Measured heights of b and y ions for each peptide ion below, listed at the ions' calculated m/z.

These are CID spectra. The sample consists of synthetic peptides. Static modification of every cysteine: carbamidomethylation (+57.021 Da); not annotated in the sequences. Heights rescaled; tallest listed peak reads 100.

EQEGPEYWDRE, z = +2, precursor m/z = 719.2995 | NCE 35
(258.108, 3) b2
(304.162, 14) y2
(387.151, 6) b3
(419.188, 46) y3
(444.173, 2) b4
(449.190, 2) y6++
(497.717, 9) y7++
(526.228, 13) y8++
(541.225, 2) b5
(590.749, 28) y9++
(605.268, 100) y4
(645.773, 37) b10++
(654.778, 13) y10++
(670.268, 34) b6
(768.331, 74) y5
(833.331, 20) b7
(897.374, 11) y6
(994.427, 41) y7
(1019.411, 4) b8
(1051.448, 46) y8
(1134.438, 4) b9
(1180.491, 18) y9
(1290.539, 2) b10

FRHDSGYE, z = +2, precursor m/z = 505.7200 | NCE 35
(148.060, 4) y1
(304.177, 10) b2
(311.124, 12) y2
(322.151, 1) b5++
(350.662, 10) b6++
(368.145, 2) y3
(432.193, 100) b7++
(441.236, 12) b3
(455.177, 6) y4
(556.263, 17) b4
(570.204, 2) y5
(643.295, 11) b5
(700.316, 22) b6
(707.263, 10) y6
(863.379, 26) b7

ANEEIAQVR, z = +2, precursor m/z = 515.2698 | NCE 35
(175.119, 10) y1
(186.087, 13) b2
(274.187, 25) y2
(315.130, 12) b3
(402.246, 35) y3
(422.730, 6) y7++
(444.173, 21) b4
(473.283, 100) y4
(479.751, 9) y8++
(557.257, 38) b5
(586.367, 53) y5
(628.294, 15) b6
(715.410, 36) y6
(756.352, 15) b7
(844.452, 35) y7
(855.421, 16) b8

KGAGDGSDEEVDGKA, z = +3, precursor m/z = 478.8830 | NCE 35
(186.124, 8) b2
(245.137, 18) y5++
(275.171, 21) y3
(309.658, 5) y6++
(314.182, 5) b4
(344.648, 11) b8++
(374.180, 8) y7++
(390.198, 87) y4
(409.170, 34) b9++
(429.209, 11) b5
(431.693, 16) y8++
(473.691, 84) b10++
(486.231, 5) b6
(489.267, 61) y5
(503.720, 5) y10++
(523.225, 71) b11++
(561.233, 34) y11++
(573.263, 26) b7
(580.739, 21) b12++
(589.744, 37) y12++
(609.249, 18) b13++
(618.309, 24) y6
(625.263, 13) y13++
(653.773, 13) y14++
(673.297, 100) b14++
(688.290, 13) b8
(817.332, 8) b9
(946.375, 21) b10

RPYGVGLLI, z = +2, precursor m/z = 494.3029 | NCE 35
(245.186, 25) y2
(254.161, 6) b2
(358.270, 2) y3
(372.214, 11) b7++
(415.292, 9) y4
(417.224, 3) b3
(428.756, 100) b8++
(571.381, 1) y6
(573.314, 9) b5
(630.336, 2) b6
(734.445, 5) y7
(743.420, 56) b7
(856.504, 29) b8

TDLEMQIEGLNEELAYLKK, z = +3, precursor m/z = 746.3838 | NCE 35
(217.082, 4) b2
(330.166, 5) b3
(388.292, 1) y3
(459.209, 12) b4
(554.306, 4) y9++
(590.249, 7) b5
(610.848, 1) y10++
(639.359, 11) y11++
(703.880, 27) y12++
(718.308, 9) b6
(735.476, 1) y6
(760.422, 25) y13++
(824.451, 39) y14++
(831.392, 5) b7
(864.519, 1) y7
(889.971, 100) y15++
(954.493, 71) y16++
(960.434, 2) b8
(993.562, 2) y8
(1011.035, 91) y17++
(1068.548, 6) y18++
(1277.710, 1) y11

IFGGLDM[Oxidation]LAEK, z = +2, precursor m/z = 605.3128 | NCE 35
(261.160, 17) b2
(276.155, 3) y2
(318.181, 3) b3
(347.193, 6) y3
(375.203, 5) b4
(460.277, 7) y4
(475.237, 8) y9++
(488.287, 6) b5
(548.771, 30) y10++
(722.339, 22) y6
(750.349, 1) b7
(835.423, 6) y7
(863.433, 3) b8
(892.444, 9) y8
(934.470, 4) b9
(949.466, 100) y9
(1063.513, 5) b10
(1096.534, 7) y10

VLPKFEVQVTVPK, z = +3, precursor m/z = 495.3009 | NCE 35
(213.160, 32) b2
(244.166, 2) y2
(336.208, 2) y6++
(407.247, 2) b7++
(444.282, 8) y4
(471.276, 6) b8++
(520.811, 6) b9++
(543.350, 9) y5
(636.372, 100) y11++
(671.409, 6) y6
(692.914, 2) y12++
(714.419, 2) b6
(813.487, 2) b7

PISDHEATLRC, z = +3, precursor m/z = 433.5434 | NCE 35
(179.048, 3) y1
(211.144, 10) b2
(275.635, 19) b5++
(298.176, 1) b3
(335.150, 9) y2
(340.156, 36) b6++
(375.674, 15) b7++
(413.203, 11) b4
(426.198, 2) b8++
(443.714, 12) y7++
(448.234, 10) y3
(501.227, 3) y8++
(544.743, 100) y9++
(549.281, 31) y4
(550.262, 24) b5
(560.791, 10) b10++
(601.285, 24) y10++
(620.318, 38) y5
(679.305, 1) b6
(749.361, 11) y6
(750.342, 5) b7

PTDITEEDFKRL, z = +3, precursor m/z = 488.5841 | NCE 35
(199.108, 5) b2
(282.187, 27) y4++
(288.203, 5) y2
(314.135, 5) b3
(339.700, 10) y5++
(404.222, 16) y6++
(416.298, 12) y3
(427.219, 6) b4
(468.743, 12) y7++
(519.267, 15) y8++
(528.266, 3) b5
(563.366, 9) y4
(575.809, 19) y9++
(588.775, 4) b10++
(633.322, 61) y10++
(657.309, 9) b6
(666.825, 31) b11++
(678.393, 6) y5
(683.846, 100) y11++
(786.352, 2) b7
(807.436, 5) y6
(901.379, 5) b8
(936.479, 3) y7
(1037.526, 3) y8

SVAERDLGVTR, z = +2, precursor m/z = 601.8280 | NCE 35
(175.119, 5) y1
(187.108, 3) b2
(258.145, 2) b3
(272.148, 1) b5++
(276.167, 4) y2
(375.235, 1) y3
(387.187, 2) b4
(408.738, 39) y7++
(414.714, 2) b8++
(432.257, 10) y4
(473.259, 4) y8++
(508.778, 5) y9++
(514.772, 2) b10++
(543.289, 8) b5
(545.341, 100) y5
(558.312, 3) y10++
(658.315, 87) b6
(660.367, 14) y6
(771.400, 5) b7
(828.421, 6) b8
(927.489, 15) b9
(1028.537, 10) b10

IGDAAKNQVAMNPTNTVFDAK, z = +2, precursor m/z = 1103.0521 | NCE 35
(333.177, 2) y3
(428.214, 6) b5
(480.245, 14) y4
(556.309, 11) b6
(579.314, 8) y5
(654.816, 5) y12++
(670.352, 9) b7
(680.361, 11) y6
(704.350, 1) y13++
(706.354, 1) b14++
(763.375, 1) b15++
(768.380, 2) y14++
(794.404, 13) y7
(798.410, 13) b8
(813.899, 3) b16++
(863.433, 8) b17++
(889.449, 37) y16++
(895.452, 5) y8
(897.479, 51) b9
(924.967, 18) y17++
(936.967, 2) b18++
(960.486, 66) y18++
(968.516, 25) b10
(992.505, 100) y9
(994.481, 51) b19++
(1017.999, 15) y19++
(1029.999, 9) b20++
(1046.510, 6) y20++
(1106.548, 3) y10
(1213.599, 61) b12
(1237.588, 31) y11
(1308.625, 76) y12
(1310.652, 18) b13
(1407.694, 22) y13
(1411.700, 4) b14
(1525.743, 7) b15
(1535.752, 11) y14
(1626.790, 3) b16
(1649.795, 27) y15
(1725.859, 11) b17
(1777.890, 3) y16
(1872.927, 5) b18
(1987.954, 13) b19

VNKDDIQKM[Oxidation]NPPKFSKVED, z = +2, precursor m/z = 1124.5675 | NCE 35
(457.241, 6) b4
(490.251, 3) y4
(572.267, 14) b5
(577.283, 6) y5
(685.352, 14) b6
(724.351, 9) y6
(813.410, 9) b7
(838.937, 9) y14++
(896.451, 23) y15++
(941.505, 17) b8
(943.993, 11) b16++
(949.499, 9) y8
(953.964, 11) y16++
(993.527, 37) b17++
(1018.012, 20) y17++
(1046.552, 69) y9
(1058.049, 100) b18++
(1075.033, 9) y18++
(1088.541, 3) b9
(1160.595, 11) y10
(1202.583, 43) b10
(1299.636, 3) b11
(1307.630, 9) y11
(1435.725, 9) y12
(1524.784, 9) b13
(1563.784, 6) y13
(1671.852, 3) b14
(1676.868, 9) y14
(1791.895, 6) y15

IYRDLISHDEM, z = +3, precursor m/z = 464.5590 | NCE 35
(150.058, 4) y1
(274.645, 2) b4++
(277.155, 1) b2
(331.187, 5) b5++
(366.155, 4) y6++
(387.729, 8) b6++
(422.697, 1) y7++
(433.256, 3) b3
(499.775, 1) b8++
(548.283, 4) b4
(557.288, 7) b9++
(558.261, 8) y9++
(618.219, 28) y5
(621.809, 100) b10++
(639.793, 15) y10++
(661.367, 14) b5
(731.303, 5) y6